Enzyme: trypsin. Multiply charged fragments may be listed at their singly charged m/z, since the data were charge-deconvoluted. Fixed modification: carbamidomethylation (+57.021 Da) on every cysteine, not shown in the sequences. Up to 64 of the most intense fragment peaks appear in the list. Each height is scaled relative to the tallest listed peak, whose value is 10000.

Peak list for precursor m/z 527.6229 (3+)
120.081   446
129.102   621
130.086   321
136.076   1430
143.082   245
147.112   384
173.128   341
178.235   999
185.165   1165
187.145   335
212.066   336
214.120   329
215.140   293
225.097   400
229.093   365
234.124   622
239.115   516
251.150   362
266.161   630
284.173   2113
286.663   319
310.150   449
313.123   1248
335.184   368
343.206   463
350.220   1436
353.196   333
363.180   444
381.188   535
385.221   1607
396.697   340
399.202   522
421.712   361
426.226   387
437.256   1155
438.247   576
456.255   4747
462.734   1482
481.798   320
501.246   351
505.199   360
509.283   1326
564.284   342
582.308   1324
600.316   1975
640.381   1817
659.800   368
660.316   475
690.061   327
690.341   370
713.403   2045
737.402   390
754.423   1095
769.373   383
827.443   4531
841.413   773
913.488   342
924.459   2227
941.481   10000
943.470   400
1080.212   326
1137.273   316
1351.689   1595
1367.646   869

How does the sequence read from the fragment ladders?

The precursor's neutral mass is 1579.847 Da, given m/z 527.6229 and charge 3+.

y series from the C-terminal end, starting value H2O + H+ (19.018):
y1 147.112: +128.094 = K
y2 284.173: +137.061 = H
y3 385.221: +101.048 = T
y4 456.255: +71.034 = A
y6 640.381: +184.126 = a gap that may be A + L/I (this step gives no order)
y7 754.423: +114.042 = N
Interval from the last y ion to the full peptide (MH+): 826.43 = an unassigned stretch

b series, read from the N-terminus, starting from a proton (1.007):
b? 350.220: +349.213 = an unassigned stretch
b? 437.256: +87.036 = S
b? 600.316: +163.060 = Y
b? 713.403: +113.087 = L/I
b? 827.443: +114.040 = N
b? 941.481: +114.038 = N

These steps get as far as [349.213]SYLNN[184.126]ATHK, leaving the gaps open. Leu and Ile weigh the same, so both are written L.

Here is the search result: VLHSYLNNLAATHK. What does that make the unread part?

The gap of 349.213 is VLH, calculated 349.211.
The gap of 184.126 is LA, calculated 184.121.
The whole peptide comes to 1579.847 Da, against 1579.847 measured.

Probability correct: 0.99
Identified fragments: b8 at 941.481, y4 at 456.255, b7 at 827.443, b8-NH3 at 924.459, y2 at 284.173, b6 at 713.403, b5 at 600.316, y6 at 640.381, y3 at 385.221, y12-NH3 at 1351.689, b8-NH3++ at 462.734, b3 at 350.220, immonium Y at 136.076, y5-H2O at 509.283, b5-H2O at 582.308, a2 at 185.165, b4 at 437.256, y7 at 754.423, y2-H2O at 266.161, y1-H2O at 129.102, y4-H2O at 438.247, int. AATH at 381.188, int. TH at 239.115, int. ATH at 310.150, int. HS at 225.097, y7-NH3 at 737.402, y8-NH3++ at 426.226, y1 at 147.112, int. NN at 229.093, int. LH at 251.150, int. LHSY at 501.246, a8 at 913.488, y1-NH3 at 130.086, int. AA at 143.082